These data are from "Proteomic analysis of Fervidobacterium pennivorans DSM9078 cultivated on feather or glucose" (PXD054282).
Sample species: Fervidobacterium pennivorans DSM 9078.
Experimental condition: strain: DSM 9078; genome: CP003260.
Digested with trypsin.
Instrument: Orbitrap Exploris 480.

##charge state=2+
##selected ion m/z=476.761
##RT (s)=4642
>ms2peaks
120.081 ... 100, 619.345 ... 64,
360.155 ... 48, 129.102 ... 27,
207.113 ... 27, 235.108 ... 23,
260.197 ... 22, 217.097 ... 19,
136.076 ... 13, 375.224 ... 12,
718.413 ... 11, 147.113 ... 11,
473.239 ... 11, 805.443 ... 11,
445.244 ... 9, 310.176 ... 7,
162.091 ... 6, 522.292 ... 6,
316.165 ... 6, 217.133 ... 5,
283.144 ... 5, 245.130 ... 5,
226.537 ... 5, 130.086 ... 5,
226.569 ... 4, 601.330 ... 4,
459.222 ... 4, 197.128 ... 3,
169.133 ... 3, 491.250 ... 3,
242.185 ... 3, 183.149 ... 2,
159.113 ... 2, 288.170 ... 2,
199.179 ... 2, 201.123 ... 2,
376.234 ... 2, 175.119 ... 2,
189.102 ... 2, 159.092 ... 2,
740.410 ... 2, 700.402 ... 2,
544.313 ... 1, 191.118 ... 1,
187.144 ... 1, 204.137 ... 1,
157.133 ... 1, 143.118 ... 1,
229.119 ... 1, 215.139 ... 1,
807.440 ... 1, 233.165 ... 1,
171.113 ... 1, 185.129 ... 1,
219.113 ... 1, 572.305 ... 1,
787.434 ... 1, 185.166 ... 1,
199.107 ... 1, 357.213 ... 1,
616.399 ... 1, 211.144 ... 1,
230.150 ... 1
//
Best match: FSVPFDLK [99%]
Elemental formula: C47H69N9O12
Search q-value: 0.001
Source protein: Iron only hydrogenase large subunit (Ferpe_0857, H9UBS8)
Protein positions: 347-354
Protein's organism: Fervidobacterium pennivorans
Observed mass: 951.507 Da
Explained peaks: 120.081 = imm. F, 129.102 = y(1)-H2O, 130.086 = y(1)-NH3, 147.113 = y(1), 169.133 = internal VP-CO, 197.128 = internal VP, 201.123 = internal DL-CO, 207.113 = a(2), 217.097 = b(2)-H2O, 217.133 = internal PF-CO, 229.119 = internal DL, 235.108 = b(2), 242.185 = y(2)-H2O, 245.130 = internal PF, 260.197 = y(2), 310.176 = y(5)²⁺, 316.165 = b(3)-H2O, 357.213 = y(3)-H2O, 360.155 = internal PFD, 375.224 = y(3), 459.222 = internal VPFD, 473.239 = internal PFDL, 522.292 = y(4), 601.330 = y(5)-H2O, 619.345 = y(5), 700.402 = y(6)-H2O, 718.413 = y(6), 787.434 = y(7)-H2O, 805.443 = y(7)